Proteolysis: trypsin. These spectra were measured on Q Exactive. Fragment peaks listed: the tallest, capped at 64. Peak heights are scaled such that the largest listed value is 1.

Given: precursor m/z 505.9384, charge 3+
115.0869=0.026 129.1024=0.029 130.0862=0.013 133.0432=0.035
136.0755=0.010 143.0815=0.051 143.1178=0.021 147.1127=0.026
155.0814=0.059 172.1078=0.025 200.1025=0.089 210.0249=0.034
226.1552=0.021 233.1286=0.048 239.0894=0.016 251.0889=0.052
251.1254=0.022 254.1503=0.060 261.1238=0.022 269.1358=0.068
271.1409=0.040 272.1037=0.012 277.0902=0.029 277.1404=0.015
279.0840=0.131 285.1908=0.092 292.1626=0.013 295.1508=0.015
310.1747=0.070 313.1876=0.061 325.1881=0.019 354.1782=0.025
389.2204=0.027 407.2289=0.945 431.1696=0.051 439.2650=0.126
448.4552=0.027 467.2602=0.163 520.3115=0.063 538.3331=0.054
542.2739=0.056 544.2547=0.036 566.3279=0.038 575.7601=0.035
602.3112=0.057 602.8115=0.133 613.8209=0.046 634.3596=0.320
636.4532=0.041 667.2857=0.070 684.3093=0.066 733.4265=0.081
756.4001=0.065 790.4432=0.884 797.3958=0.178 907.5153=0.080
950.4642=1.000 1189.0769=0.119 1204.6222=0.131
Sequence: AAGLPGVC(+57.02)GVNIPYK
How sure: 99%
Not ruled out: none found
Modifications: carbamidomethylation on C8 | Formula: C68H110N18O19S | Calculated monoisotopic mass: 1514.7915 Da | Precursor mass error: +1.2 ppm | Explained intensity: 75% | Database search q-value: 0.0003
Labelled peaks:
147.1127  y(1)
310.1747  y(2)
407.2289  y(3)
520.3115  y(4)
634.3596  y(5)
733.4265  y(6)
790.4432  y(7)
950.4642  y(8)
602.3112  y(11)++
143.0815  b(2)
200.1025  b(3)
313.1876  b(4)
467.2602  b(6)
566.3279  b(7)
129.1024  y(1)-H2O
130.0862  y(1)-NH3
292.1626  y(2)-H2O
389.2204  y(3)-H2O
115.0869  a(2)
172.1078  a(3)
285.1908  a(4)
439.2650  a(6)
538.3331  a(7)
155.0814  internal PG
233.1286  internal PY-CO
254.1503  internal PGV
261.1238  internal PY
271.1409  internal GVN
325.1881  internal NIP
431.1696  internal C(+57.02)GVN
133.0432  imm C(cam)
136.0755  imm Y